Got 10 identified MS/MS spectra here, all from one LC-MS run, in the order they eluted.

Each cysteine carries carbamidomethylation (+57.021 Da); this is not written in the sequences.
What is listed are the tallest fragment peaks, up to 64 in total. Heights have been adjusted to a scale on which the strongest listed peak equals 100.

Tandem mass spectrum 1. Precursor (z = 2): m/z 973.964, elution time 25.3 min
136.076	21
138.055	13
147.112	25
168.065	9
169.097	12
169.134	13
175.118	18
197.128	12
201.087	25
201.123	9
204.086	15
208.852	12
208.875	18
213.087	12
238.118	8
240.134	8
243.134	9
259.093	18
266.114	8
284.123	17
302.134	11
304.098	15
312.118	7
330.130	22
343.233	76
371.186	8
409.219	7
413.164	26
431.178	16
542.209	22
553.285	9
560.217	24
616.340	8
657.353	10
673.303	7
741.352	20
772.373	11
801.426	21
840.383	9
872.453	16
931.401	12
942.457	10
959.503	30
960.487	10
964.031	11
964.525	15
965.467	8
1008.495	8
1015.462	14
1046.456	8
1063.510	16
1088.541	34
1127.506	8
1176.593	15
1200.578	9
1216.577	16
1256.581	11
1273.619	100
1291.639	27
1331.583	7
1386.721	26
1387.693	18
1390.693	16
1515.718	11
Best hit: ETAEEIGQESAGQCIPVK via the M+1 peak
Match confidence: 99%
Explained peaks:
y(1) 147.112
y(3) 343.233
y(5) 616.340
y(7) 801.426
y(8) 872.453
y(9) 959.503
y(10) 1088.541
y(11) 1216.577
y(12) 1273.619
y(13) 1386.721
y(14) 1515.718
b(3) 302.134
b(4) 431.178
b(5) 560.217
b(6) 673.303
y(9)-NH3 942.457
y(12)-NH3 1256.581
b(2)-H2O 213.087
b(3)-H2O 284.123
b(4)-H2O 413.164
b(5)-H2O 542.209
b(8)-H2O 840.383
internal PV-CO 169.134
internal PV 197.128
internal AE 201.087
internal EI 243.134
internal EE 259.093
internal AEE-H2O 312.118
internal AEE 330.130

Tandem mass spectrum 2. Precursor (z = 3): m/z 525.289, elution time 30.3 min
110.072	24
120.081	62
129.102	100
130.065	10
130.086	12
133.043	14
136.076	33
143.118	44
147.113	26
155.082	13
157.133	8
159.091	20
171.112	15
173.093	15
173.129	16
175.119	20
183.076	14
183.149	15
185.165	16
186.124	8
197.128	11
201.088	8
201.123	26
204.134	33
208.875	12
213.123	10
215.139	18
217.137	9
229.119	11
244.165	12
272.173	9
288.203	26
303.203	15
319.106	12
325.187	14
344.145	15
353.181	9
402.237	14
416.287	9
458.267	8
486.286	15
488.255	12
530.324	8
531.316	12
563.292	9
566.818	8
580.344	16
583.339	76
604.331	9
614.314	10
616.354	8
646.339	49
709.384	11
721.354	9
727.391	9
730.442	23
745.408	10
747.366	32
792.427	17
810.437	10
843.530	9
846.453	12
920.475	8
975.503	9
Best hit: EAGIKVETVDDLVGK via the M+1 peak
Match confidence: 99%
Explained peaks:
y(1) 147.113
y(2) 204.134
y(3) 303.203
y(4) 416.287
y(5) 531.316
y(6) 646.339
y(7) 745.408
y(8) 846.453
y(9) 975.503
y(9)²⁺ 488.255
b(2) 201.088
b(7) 727.391
y(1)-H2O 129.102
y(1)-NH3 130.086
y(2)-H2O 186.124
b(2)-H2O 183.076
b(4)-H2O 353.181
b(6)-H2O 580.344
b(7)-H2O 709.384
b(8)-H2O 810.437
a(2) 173.093
internal DDL 344.145

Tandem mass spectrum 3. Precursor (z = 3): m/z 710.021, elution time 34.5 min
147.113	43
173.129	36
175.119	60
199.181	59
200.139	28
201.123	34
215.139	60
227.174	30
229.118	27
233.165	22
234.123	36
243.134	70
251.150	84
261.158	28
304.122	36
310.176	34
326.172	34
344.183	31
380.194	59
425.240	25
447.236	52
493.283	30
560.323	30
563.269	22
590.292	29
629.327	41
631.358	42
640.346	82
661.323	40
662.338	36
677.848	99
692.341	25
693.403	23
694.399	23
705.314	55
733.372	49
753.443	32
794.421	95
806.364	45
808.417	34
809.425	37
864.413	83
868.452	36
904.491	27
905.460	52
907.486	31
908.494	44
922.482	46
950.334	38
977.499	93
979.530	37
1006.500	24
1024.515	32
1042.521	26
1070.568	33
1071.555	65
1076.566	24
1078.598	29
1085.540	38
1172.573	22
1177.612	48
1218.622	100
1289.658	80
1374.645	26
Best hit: LHELFIDSSYQYALHYK via the M+1 peak
Match confidence: 99%
Explained peaks:
y(1) 147.113
y(2) 310.176
y(3) 447.236
y(4) 560.323
y(5) 631.358
y(6) 794.421
y(7) 922.482
y(8) 1085.540
y(9) 1172.573
y(11) 1374.645
b(2) 251.150
b(3) 380.194
b(4) 493.283
b(5) 640.346
b(7) 868.452
b(9) 1042.521
y(7)-NH3 905.460
b(9)-H2O 1024.515

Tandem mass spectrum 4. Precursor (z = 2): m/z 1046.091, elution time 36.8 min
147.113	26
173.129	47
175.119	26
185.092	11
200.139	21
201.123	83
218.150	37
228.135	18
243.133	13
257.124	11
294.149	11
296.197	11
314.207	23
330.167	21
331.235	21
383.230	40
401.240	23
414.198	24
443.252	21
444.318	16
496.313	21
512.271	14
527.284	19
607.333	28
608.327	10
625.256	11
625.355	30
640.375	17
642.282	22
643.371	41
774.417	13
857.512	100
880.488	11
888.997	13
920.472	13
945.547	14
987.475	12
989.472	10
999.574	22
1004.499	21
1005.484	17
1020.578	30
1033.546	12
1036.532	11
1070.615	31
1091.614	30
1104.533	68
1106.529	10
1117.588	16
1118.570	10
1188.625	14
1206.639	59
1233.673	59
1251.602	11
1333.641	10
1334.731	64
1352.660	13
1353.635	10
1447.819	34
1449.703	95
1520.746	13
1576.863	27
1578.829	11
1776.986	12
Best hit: TVISLEIKDAYPSTQLIAK via the M+1 peak
Match confidence: 99%
Explained peaks:
y(1) 147.113
y(2) 218.150
y(3) 331.235
y(4) 444.318
y(8) 857.512
y(9) 1020.578
y(10) 1091.614
y(11) 1206.639
y(12) 1334.731
y(13) 1447.819
y(14) 1576.863
y(16) 1776.986
y(16)²⁺ 888.997
y(17)²⁺ 945.547
b(2) 201.123
b(3) 314.207
b(4) 401.240
b(6) 643.371
b(9) 999.574
b(10) 1070.615
b(11) 1233.673
b(16)²⁺ 880.488
y(2)-H2O 200.139
y(11)-H2O 1188.625
b(3)-H2O 296.197
b(4)-H2O 383.230
b(5)-H2O 496.313
b(6)-H2O 625.355
b(11)-H2O²⁺ 608.327
a(2) 173.129
internal PS 185.092
internal LE 243.133
internal SLE 330.167
internal PSTQ 414.198
internal ISLE 443.252
internal PSTQL 527.284

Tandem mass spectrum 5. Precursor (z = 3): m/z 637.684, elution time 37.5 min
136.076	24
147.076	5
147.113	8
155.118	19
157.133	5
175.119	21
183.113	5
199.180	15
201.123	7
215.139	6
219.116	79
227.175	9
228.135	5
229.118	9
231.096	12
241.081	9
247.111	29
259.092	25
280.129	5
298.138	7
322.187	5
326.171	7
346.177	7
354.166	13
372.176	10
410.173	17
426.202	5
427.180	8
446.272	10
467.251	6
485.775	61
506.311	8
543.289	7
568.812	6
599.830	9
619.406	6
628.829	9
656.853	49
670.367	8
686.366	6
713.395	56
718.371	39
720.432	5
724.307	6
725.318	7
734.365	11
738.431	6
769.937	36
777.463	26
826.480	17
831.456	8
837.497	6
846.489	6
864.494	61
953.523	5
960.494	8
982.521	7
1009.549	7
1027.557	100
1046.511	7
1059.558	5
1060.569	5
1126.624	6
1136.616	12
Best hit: EEILLNIDPVRGDSALR via the M+1 peak
Match confidence: 99%
Explained peaks:
y(1) 175.119
y(4) 446.272
y(9)²⁺ 485.775
y(10)²⁺ 543.289
y(11)²⁺ 599.830
y(12)²⁺ 656.853
y(13)²⁺ 713.395
y(14)²⁺ 769.937
y(15)²⁺ 826.480
b(2) 259.092
b(3) 372.176
b(10) 1136.616
y(9)-NH3 953.523
b(2)-H2O 241.081
b(3)-H2O 354.166
b(4)-H2O 467.251
a(2) 231.096
internal IDP 326.171

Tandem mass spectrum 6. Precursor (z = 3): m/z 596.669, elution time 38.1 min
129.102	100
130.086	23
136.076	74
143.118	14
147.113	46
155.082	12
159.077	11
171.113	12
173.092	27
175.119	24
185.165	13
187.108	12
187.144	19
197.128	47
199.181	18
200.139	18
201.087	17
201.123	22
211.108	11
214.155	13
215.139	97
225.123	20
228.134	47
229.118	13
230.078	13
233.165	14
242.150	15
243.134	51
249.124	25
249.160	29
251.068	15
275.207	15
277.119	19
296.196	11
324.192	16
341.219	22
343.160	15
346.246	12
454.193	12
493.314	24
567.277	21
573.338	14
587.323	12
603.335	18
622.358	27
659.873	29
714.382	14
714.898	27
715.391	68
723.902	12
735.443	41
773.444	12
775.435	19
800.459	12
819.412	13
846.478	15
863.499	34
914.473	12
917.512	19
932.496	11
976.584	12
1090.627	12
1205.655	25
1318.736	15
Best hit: ELVQLDNLQLEFAKK
Match confidence: 99%
Explained peaks:
y(1) 147.113
y(2) 275.207
y(3) 346.246
y(4) 493.314
y(5) 622.358
y(6) 735.443
y(7) 863.499
y(8) 976.584
y(9) 1090.627
y(10) 1205.655
y(10)²⁺ 603.335
y(11) 1318.736
y(11)²⁺ 659.873
y(12)²⁺ 723.902
y(13)²⁺ 773.444
b(2) 243.134
y(1)-H2O 129.102
y(1)-NH3 130.086
y(7)-NH3 846.478
y(12)-H2O²⁺ 714.898
y(12)-NH3²⁺ 715.391
b(2)-H2O 225.123
b(3)-H2O 324.192
a(2) 215.139
internal AK 200.139
internal LD-CO 201.123
internal QL-CO 214.155
internal VQ 228.134
internal LD 229.118
internal DN 230.078
internal QL 242.150
internal EF-CO 249.124
internal EF 277.119
internal LVQ 341.219
internal LDN 343.160

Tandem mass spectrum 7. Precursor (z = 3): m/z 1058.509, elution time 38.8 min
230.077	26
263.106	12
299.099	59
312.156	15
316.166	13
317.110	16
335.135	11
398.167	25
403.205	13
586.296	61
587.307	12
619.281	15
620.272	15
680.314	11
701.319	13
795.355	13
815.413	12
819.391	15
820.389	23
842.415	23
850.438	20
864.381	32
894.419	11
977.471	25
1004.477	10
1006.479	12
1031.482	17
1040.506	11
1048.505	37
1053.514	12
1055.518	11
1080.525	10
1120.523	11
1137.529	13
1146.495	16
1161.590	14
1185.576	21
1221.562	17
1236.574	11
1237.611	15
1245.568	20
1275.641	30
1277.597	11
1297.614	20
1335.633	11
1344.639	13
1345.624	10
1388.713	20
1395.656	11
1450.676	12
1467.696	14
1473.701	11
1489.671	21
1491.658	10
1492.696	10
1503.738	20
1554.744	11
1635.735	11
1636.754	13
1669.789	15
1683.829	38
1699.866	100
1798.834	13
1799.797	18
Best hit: EGCQSLKPAACSSLPLEVVDHVDEFDAAK via the M+1 peak
Match confidence: 90%
Explained peaks:
y(6) 680.314
y(7) 795.355
y(8) 894.419
y(9) 1031.482
y(10) 1146.495
y(11) 1245.568
y(12) 1344.639
y(13) 1473.701
y(15) 1683.829
y(15)²⁺ 842.415
y(22)²⁺ 1185.576
b(14) 1489.671
y(18)-NH3²⁺ 977.471

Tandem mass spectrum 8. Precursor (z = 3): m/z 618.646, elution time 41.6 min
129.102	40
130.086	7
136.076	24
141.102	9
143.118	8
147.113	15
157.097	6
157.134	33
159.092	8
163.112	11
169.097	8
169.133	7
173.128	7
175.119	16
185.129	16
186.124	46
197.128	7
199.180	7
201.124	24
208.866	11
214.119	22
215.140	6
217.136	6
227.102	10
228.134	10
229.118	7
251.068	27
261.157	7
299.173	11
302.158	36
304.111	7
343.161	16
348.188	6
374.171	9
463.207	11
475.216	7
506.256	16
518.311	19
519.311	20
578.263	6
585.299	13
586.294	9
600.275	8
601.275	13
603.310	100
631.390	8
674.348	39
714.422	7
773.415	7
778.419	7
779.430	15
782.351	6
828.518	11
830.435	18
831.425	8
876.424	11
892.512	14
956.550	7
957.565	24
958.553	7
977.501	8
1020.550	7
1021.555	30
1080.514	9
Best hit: AINPEFGFFGVAPGTSNK via the M+1 peak
Match confidence: 99%
Explained peaks:
y(1) 147.113
y(2) 261.157
y(3) 348.188
y(5) 506.256
y(6) 603.310
y(6)²⁺ 302.158
y(7) 674.348
y(8) 773.415
y(9) 830.435
y(10) 977.501
b(2) 185.129
b(3) 299.173
b(8) 876.424
b(10) 1080.514
y(1)-H2O 129.102
y(1)-NH3 130.086
y(6)-H2O 585.299
a(2) 157.134
internal GVA 228.134
internal PGTS 343.161
internal PEF 374.171
internal PEFGF 578.263

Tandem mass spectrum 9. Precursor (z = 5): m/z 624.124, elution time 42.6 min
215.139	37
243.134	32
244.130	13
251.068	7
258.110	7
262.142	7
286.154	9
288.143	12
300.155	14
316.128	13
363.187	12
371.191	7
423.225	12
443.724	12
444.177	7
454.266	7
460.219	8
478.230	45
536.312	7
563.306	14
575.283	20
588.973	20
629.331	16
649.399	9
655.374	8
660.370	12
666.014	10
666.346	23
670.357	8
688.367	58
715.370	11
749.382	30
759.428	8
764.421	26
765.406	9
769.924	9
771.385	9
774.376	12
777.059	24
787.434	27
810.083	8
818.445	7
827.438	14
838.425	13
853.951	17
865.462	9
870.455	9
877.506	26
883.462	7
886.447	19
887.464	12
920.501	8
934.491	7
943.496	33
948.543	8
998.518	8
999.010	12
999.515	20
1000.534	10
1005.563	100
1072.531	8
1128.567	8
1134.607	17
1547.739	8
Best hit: KDSFPLVWEQPLKGNTFELHWSITDK via the M+1 peak
Match confidence: 95%
Explained peaks:
y(2) 262.142
y(3) 363.187
y(5) 563.306
y(6) 749.382
y(7) 886.447
y(7)²⁺ 443.724
y(8) 999.515
y(9) 1128.567
y(13) 1547.739
y(13)²⁺ 774.376
y(14)²⁺ 838.425
y(16)²⁺ 943.496
y(16)³⁺ 629.331
y(19)³⁺ 777.059
y(20)³⁺ 810.083
b(2) 244.130
b(4) 478.230
b(5) 575.283
b(5)²⁺ 288.143
b(6) 688.367
b(7) 787.434
b(15)²⁺ 870.455
y(16)-H2O²⁺ 934.491
y(17)-H2O²⁺ 998.518
y(17)-NH3²⁺ 999.010
b(4)-H2O 460.219
b(6)-H2O 670.357
a(6) 660.370
internal IT 215.139
internal EL 243.134
internal EQ 258.110
internal VW 286.154
internal WE 316.128

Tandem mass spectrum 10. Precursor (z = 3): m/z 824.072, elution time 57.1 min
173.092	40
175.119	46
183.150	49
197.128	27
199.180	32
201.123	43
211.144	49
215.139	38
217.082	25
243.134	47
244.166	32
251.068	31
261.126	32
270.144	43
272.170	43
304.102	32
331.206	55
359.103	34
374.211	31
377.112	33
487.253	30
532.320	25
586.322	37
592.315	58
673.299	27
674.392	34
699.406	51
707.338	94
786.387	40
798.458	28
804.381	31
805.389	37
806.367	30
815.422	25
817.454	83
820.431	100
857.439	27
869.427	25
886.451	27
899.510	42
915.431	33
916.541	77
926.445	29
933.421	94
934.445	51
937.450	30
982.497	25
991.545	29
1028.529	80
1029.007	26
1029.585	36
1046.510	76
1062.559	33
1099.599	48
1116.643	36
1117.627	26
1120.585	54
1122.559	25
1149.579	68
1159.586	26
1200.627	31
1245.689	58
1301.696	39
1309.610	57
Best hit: M[+15.9949]LLSDDLELICSELLDTCLAK via the M+2 peak
Match confidence: 99%
Explained peaks:
y(5) 592.315
y(6) 707.338
y(7) 820.431
y(9) 1062.559
y(10) 1149.579
y(11) 1309.610
b(2) 261.126
b(3) 374.211
b(7) 804.381
b(8) 933.421
b(9) 1046.510
b(10) 1159.586
y(2)-NH3 201.123
b(2)-CH4SO 197.128
b(8)-CH4SO 869.427
internal CSE-H2O 359.103
internal CSE 377.112
b(7)+i 805.389

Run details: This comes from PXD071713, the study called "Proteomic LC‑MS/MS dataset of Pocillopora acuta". Sample organism: Pocillopora acuta. The sample: material: whole larvae (pool of 10); time: stage 4 settler. The peptides result from digestion with trypsin. Acquired on Q Exactive HF with HCD.